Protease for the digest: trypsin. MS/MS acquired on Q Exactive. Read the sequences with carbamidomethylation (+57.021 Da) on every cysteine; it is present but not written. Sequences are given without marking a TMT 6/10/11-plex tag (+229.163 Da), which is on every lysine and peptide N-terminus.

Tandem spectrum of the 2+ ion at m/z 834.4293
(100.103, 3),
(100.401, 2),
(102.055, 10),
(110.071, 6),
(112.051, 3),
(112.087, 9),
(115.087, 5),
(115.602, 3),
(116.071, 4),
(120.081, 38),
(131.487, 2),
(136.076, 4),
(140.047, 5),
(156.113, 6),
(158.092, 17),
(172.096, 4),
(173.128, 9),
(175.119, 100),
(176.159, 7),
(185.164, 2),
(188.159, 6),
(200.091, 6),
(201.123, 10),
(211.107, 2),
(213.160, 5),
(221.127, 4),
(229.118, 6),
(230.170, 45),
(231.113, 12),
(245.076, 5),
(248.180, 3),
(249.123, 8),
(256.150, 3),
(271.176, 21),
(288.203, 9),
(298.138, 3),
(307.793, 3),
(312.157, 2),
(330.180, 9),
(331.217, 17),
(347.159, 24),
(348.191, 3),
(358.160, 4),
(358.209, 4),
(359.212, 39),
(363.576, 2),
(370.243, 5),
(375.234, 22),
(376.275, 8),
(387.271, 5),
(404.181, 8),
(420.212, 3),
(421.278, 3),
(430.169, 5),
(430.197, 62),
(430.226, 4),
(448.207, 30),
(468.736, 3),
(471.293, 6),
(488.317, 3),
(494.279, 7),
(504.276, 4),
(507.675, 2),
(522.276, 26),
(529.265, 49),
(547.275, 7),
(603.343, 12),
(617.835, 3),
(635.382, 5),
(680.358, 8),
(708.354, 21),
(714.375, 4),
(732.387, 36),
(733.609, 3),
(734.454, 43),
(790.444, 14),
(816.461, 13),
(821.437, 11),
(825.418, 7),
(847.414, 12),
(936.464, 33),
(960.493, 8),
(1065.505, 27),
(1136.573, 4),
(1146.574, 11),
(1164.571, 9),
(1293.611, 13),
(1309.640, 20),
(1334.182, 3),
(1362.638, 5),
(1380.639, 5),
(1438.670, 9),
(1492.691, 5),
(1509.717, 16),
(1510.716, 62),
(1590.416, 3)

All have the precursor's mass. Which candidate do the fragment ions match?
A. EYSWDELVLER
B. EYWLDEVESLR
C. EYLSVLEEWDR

Candidate B. Totals of matched b and y ions: 5 for A, 19 for B and 5 for C.

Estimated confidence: 99%
Interpreted peaks:
ion	m/z
imm(E)	102.055
imm(R-17)	112.087
imm(Y)	136.076
y(1)-17	158.092
internal-SL-28	173.128
y(1)	175.119
internal-SL	201.123
internal-LD	229.118
whole tag	230.170
internal-DE	245.076
y(2)-17	271.176
y(2)	288.203
a(1)	331.217
internal-LDE	358.160
y(3)-17	358.209
b(1)	359.212
y(3)	375.234
a(2)	494.279
y(4)	504.276
b(2)	522.276
y(5)	603.343
a(3)	680.358
b(3)	708.354
y(6)-18	714.375
y(6)	732.387
b(4)	821.437
p-18^2	825.418
y(7)	847.414
b(5)	936.464
y(8)	960.493
b(6)	1065.505
a(7)	1136.573
y(9)	1146.574
b(7)	1164.571
b(8)	1293.611
y(10)	1309.640
b(9)-18	1362.638
b(9)	1380.639